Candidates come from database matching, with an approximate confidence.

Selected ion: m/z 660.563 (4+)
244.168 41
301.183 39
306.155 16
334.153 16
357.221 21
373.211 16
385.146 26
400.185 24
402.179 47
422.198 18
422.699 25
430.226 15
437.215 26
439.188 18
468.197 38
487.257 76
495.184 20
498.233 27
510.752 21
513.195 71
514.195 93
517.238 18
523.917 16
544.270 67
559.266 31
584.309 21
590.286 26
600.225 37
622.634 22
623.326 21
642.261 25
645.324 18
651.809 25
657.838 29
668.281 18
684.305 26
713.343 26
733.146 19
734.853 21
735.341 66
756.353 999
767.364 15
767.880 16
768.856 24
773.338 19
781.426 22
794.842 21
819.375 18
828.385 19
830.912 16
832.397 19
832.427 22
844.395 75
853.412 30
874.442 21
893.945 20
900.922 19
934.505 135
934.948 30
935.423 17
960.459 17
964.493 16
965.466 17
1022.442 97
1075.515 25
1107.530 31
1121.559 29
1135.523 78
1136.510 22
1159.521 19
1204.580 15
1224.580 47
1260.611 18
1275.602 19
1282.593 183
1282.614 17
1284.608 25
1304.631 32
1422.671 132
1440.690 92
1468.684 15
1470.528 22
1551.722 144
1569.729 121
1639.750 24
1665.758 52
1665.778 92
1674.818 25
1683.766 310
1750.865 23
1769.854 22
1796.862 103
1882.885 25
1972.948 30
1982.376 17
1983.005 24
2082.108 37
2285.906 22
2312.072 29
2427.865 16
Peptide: FN[Deamidated]GGGHINHSIFWTNLSPN[Deamidated]GGGEPK, very likely, 85%
Modifications: deamidation on N2 and deamidation on N19
Elemental formula: C118H167N33O37
Calculated monoisotopic mass: 2638.2201 Da
Matched intensity: 57%
Bonds covered: 15 of 24
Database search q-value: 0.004
From protein: Superoxide dismutase [Mn], mitochondrial (SOD2, P04179)
Organism: Homo sapiens
Annotated peaks: y8 756.353, b15 1683.766, b12 1282.593, b14-H2O 1551.722, b14 1569.729, b16 1796.862, b10 1022.442, a13 1440.690, b11 1135.523, y5 487.257, y16-NH3²⁺ 844.395, int. PN[Deamidated]GGGE 513.195, y6 544.270, b15-H2O 1665.758, int. WTN 402.179, y2 244.168, b11-H2O²⁺ 559.266, b7 684.305, y7-NH3 642.261, b13²⁺ 734.853, y9²⁺ 422.198, b9 935.423, b14³⁺ 523.917, y3 373.211, y4 430.226, b13 1468.684

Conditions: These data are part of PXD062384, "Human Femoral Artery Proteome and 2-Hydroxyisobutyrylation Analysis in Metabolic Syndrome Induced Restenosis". This sample is of Homo sapiens origin. Proteolysis was carried out with trypsin. Measured on timsTOF Pro. Processing: isotope clusters collapsed and converted to charge 1; other peaks left as measured.